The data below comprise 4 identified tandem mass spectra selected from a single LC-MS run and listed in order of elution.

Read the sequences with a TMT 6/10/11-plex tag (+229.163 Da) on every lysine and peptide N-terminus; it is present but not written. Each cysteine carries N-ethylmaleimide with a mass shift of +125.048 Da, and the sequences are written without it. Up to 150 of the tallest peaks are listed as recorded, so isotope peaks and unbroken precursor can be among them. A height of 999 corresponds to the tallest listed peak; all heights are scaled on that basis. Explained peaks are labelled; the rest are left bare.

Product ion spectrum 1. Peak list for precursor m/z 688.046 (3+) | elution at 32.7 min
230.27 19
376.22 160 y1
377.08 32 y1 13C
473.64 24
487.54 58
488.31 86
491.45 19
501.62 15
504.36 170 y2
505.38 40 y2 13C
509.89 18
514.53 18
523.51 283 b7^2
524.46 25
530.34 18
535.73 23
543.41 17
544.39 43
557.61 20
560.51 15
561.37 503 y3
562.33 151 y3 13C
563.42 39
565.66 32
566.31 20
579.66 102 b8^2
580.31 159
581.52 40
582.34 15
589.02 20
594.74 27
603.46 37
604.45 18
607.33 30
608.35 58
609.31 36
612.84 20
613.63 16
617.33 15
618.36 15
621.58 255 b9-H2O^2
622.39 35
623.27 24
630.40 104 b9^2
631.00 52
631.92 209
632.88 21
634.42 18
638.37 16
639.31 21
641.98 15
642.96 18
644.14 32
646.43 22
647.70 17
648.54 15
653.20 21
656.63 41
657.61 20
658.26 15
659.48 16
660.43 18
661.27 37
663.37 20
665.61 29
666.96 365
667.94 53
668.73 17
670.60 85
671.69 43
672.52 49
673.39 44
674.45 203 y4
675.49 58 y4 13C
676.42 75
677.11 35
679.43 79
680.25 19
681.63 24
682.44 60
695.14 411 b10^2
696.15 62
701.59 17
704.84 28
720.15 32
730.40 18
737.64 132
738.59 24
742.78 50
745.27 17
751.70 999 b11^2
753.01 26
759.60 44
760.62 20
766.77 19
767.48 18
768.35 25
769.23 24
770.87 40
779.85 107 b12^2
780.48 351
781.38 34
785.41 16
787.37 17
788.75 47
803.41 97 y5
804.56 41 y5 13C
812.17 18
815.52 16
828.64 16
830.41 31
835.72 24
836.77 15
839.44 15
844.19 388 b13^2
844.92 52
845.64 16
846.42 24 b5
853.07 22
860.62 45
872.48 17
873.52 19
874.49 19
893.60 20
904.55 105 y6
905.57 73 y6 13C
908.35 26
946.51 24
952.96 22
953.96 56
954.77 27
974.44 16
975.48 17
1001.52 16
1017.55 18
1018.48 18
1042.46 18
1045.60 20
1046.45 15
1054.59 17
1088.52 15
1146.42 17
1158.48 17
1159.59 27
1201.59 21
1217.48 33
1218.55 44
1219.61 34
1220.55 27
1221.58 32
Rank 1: HQGM[Oxidation]FQALTEIGQK
Conf.: 0.99
Next best: none

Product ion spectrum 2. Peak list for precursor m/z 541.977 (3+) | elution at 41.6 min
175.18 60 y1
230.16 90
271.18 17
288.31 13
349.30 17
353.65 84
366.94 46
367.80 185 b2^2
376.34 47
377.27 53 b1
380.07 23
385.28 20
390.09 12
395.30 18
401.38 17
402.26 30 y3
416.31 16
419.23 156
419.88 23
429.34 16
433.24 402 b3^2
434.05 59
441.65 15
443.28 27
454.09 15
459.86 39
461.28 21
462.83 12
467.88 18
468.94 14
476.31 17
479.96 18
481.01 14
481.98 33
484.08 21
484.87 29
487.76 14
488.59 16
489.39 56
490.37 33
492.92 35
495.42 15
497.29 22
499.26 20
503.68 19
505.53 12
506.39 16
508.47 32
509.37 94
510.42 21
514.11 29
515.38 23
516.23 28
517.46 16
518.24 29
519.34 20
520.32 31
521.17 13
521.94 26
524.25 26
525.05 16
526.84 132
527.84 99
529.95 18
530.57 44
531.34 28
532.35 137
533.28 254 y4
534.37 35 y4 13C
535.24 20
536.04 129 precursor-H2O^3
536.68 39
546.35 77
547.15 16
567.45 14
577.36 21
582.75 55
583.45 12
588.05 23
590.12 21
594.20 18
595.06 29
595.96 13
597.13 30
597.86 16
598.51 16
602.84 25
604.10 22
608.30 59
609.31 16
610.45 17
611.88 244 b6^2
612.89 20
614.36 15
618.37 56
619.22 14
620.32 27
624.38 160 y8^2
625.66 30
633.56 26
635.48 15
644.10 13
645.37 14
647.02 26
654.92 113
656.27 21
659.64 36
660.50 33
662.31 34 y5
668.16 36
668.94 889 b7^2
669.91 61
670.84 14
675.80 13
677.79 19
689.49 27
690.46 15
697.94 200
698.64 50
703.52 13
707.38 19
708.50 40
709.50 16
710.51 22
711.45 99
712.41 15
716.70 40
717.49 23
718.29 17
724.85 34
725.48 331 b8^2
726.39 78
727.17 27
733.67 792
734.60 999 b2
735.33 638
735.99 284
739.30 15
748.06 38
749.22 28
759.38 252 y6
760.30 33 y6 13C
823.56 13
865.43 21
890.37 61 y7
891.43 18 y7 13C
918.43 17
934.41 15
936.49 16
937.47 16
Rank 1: FKMPEMNIR
Conf.: 0.99
Next best: none

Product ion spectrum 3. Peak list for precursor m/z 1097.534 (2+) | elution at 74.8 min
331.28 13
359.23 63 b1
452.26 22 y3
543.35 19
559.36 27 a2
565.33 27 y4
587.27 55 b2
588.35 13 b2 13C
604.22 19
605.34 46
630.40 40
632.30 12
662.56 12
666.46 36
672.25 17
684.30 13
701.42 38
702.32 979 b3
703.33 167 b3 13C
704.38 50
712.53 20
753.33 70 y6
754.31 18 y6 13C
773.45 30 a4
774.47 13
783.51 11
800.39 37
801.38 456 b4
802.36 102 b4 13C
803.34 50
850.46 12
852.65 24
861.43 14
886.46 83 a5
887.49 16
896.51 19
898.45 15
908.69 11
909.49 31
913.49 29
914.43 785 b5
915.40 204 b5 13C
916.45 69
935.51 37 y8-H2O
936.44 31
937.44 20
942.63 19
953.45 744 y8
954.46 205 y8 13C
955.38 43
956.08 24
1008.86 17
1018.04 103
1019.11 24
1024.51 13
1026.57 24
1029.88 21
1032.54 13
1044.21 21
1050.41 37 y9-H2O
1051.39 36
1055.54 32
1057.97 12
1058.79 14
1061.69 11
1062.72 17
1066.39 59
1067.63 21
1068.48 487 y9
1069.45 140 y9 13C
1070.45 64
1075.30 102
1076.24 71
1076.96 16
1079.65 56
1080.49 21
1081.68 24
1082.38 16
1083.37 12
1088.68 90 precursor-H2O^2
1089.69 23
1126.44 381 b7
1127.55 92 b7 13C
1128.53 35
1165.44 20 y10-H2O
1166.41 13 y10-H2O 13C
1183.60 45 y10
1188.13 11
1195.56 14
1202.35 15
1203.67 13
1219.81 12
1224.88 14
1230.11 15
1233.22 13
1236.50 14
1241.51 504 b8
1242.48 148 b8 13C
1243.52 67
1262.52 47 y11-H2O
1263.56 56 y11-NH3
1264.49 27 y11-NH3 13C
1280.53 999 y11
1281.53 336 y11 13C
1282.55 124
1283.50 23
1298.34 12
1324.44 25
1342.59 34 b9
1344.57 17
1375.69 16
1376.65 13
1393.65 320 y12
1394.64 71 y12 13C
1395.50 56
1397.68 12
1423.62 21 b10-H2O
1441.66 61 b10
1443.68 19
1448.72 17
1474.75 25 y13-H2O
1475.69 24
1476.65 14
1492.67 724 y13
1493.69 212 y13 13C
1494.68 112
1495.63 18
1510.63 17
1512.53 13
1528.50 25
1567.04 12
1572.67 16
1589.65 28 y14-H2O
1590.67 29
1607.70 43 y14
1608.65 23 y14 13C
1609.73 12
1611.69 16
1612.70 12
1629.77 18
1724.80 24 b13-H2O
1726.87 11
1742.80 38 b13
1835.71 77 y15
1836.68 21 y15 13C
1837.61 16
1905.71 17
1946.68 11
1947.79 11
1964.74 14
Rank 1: ECDVLPDDTVSTLYNR
Conf.: 0.99
Next best: none

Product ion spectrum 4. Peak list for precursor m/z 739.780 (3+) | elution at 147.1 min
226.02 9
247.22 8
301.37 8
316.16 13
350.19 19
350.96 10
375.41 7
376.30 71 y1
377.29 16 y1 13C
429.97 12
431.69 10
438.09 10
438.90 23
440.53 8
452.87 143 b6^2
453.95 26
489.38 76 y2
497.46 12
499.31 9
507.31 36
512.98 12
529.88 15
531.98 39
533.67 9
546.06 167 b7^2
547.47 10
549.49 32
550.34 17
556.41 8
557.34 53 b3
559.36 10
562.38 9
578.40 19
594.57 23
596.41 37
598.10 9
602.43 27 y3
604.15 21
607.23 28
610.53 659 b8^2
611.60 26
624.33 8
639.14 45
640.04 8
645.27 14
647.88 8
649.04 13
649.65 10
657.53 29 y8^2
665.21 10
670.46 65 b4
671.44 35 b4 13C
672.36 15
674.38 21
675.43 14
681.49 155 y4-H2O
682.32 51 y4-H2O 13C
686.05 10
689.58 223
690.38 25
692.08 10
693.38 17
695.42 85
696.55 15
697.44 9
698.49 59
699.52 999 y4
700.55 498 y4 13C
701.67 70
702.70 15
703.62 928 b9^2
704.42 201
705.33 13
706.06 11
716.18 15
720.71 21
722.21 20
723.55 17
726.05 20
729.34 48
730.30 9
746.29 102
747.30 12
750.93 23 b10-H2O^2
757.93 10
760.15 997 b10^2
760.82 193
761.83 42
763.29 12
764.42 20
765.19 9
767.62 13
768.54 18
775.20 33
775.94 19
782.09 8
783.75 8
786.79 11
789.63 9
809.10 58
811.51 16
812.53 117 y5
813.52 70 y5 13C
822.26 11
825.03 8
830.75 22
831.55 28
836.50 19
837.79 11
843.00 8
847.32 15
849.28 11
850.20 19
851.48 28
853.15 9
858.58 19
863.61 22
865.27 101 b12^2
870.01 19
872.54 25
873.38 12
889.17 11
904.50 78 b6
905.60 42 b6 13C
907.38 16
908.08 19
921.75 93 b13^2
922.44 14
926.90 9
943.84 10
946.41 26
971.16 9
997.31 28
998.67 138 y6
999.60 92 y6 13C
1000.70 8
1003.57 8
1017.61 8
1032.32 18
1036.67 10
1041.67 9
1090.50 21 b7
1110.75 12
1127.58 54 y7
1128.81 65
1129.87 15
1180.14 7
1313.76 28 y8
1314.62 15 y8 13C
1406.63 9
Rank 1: VVELPHWEWLPLLK
Conf.: 0.99
Next best: none

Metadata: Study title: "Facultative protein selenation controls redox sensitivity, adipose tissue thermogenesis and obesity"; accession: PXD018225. Material from Mus musculus was analysed. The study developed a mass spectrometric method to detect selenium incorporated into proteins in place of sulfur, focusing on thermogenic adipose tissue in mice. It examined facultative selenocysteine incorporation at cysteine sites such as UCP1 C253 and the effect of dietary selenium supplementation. Peptides were produced with trypsin as the protease. The peptide ions were fragmented by CID; the mass spectrometer was LTQ Orbitrap Velos. The fragment scans are low resolution (about ±0.5 m/z).